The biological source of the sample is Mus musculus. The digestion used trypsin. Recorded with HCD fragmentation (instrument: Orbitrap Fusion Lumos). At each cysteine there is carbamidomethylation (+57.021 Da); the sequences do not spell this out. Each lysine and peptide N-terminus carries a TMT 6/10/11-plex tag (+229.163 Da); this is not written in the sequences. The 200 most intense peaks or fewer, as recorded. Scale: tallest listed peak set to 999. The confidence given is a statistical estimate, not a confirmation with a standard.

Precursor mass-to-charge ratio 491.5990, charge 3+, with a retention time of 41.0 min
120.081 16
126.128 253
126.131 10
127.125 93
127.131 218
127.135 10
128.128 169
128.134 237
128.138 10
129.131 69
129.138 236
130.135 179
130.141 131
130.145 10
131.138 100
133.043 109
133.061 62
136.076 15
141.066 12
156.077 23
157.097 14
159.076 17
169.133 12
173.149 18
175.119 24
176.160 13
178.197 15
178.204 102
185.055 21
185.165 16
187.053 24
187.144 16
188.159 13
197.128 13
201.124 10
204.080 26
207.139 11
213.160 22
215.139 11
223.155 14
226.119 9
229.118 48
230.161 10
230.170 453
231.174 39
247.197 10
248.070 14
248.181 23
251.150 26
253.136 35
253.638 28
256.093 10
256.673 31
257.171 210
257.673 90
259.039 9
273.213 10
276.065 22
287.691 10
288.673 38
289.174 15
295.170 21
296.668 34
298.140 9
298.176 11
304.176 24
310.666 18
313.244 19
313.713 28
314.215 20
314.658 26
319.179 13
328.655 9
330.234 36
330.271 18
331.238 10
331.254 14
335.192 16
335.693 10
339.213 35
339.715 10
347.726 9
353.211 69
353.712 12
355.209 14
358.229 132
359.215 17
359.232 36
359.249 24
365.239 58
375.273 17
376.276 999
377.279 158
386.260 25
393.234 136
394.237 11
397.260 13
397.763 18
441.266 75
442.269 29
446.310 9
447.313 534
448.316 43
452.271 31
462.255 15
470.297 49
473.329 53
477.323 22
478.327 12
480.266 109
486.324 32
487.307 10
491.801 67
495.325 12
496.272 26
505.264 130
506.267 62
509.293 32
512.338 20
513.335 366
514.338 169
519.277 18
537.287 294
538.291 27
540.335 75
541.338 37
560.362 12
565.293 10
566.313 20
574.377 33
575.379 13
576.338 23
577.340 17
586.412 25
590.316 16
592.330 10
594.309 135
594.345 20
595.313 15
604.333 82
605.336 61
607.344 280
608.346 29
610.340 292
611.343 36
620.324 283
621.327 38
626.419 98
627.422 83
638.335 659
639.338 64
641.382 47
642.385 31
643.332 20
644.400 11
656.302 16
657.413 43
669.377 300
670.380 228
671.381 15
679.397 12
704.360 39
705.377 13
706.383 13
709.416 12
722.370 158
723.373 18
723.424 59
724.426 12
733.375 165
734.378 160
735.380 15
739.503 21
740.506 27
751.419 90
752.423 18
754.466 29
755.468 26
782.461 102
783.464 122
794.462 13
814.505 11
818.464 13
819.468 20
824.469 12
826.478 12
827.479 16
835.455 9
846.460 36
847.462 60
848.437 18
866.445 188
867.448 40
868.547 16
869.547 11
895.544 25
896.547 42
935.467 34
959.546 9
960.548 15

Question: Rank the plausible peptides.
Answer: YSGTLDCAK
Estimated confidence: 0.99

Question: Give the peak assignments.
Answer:
- 126.128: tag reporter
- 126.131: tag reporter
- 127.125: tag reporter
- 127.131: tag reporter
- 127.135: tag reporter
- 128.128: tag reporter
- 128.134: tag reporter
- 128.138: tag reporter
- 129.131: tag reporter
- 129.138: tag reporter
- 130.135: tag reporter
- 130.141: tag reporter
- 130.145: tag reporter
- 131.138: tag reporter
- 133.043: imm. C(cam)
- 136.076: imm. Y
- 141.066: int GT-H2O
- 159.076: int GT
- 187.144: int TL-CO
- 197.128: int TL-H2O
- 201.124: int LD-CO
- 215.139: int TL
- 229.118: int LD
- 230.170: whole tag
- 231.174: whole tag isotope
- 248.070: int DC-CO
- 276.065: int DC
- 304.176: y3++
- 359.249: y1-NH3+
- 365.239: a1+
- 376.276: y1+
- 377.279: y1+ isotope
- 393.234: b1+
- 394.237: b1+ isotope
- 447.313: y2+
- 448.316: y2+ isotope
- 452.271: a2+
- 462.255: b2-H2O+
- 480.266: b2+
- 509.293: a3+
- 519.277: b3-H2O+
- 537.287: b3+
- 538.291: b3+ isotope
- 590.316: y3-NH3+
- 607.344: y3+
- 608.346: y3+ isotope
- 610.340: a4+
- 611.343: a4+ isotope
- 620.324: b4-H2O+
- 621.327: b4-H2O+ isotope
- 638.335: b4+
- 639.338: b4+ isotope
- 704.360: y4-H2O+
- 722.370: y4+
- 723.373: y4+ isotope
- 723.424: a5+
- 724.426: a5+ isotope
- 751.419: b5+
- 752.423: b5+ isotope
- 835.455: y5+
- 848.437: b6-H2O+
- 866.445: b6+
- 867.448: b6+ isotope
Likely also present: QM[Oxidation]VEILHK (3+), giving b2+ 505.264, y2+ 513.335, b3+ 604.333, y3+ 626.419, b4+ 733.375, y4+ 739.503, b5+ 846.460, y5+ 868.547, b6+ 959.546